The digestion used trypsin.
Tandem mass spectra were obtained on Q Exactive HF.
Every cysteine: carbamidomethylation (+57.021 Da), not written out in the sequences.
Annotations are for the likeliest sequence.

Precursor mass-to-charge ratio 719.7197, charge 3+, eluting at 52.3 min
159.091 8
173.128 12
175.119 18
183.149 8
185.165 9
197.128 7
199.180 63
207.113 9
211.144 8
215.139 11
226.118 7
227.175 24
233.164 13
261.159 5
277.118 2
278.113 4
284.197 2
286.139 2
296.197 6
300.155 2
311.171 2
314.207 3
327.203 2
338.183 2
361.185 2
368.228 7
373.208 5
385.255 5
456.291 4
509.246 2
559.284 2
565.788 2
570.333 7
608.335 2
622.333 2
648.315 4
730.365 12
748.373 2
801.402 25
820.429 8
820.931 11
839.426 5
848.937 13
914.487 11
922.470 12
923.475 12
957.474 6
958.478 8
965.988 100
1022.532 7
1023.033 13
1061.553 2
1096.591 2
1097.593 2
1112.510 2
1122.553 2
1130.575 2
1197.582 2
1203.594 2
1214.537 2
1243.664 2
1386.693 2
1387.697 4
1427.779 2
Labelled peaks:
y1: 175.119
y3: 385.255
y4: 456.291
y5: 570.333
y6: 730.365
y7: 801.402
y8: 914.487
y9: 1061.553
y12: 1386.693
y14²⁺: 820.429
y15²⁺: 848.937
y16²⁺: 922.470
y17²⁺: 965.988
y18²⁺: 1022.532
b2: 227.175
b3: 314.207
b10: 1096.591
b11: 1243.664
b11²⁺: 622.333
b13: 1427.779
y3-NH3: 368.228
y17-NH3²⁺: 957.474
b3-H2O: 296.197
a2: 199.180
int(PI-CO): 183.149
int(PI): 211.144
int(FL-CO): 233.164
int(FL): 261.159
y14²⁺+i: 820.931
y18²⁺+i: 1023.033
b10+i: 1097.593
ID: IISFGPRPNNFLACNAPIR - very high
Modifications: only the fixed ones
Molecular formula: C97H153N29O25S
Precursor error: +2.8 ppm
Backbone bonds with an ion: 14 of 18
Order taken from the database: P6-R7, P8-N10, P17-I18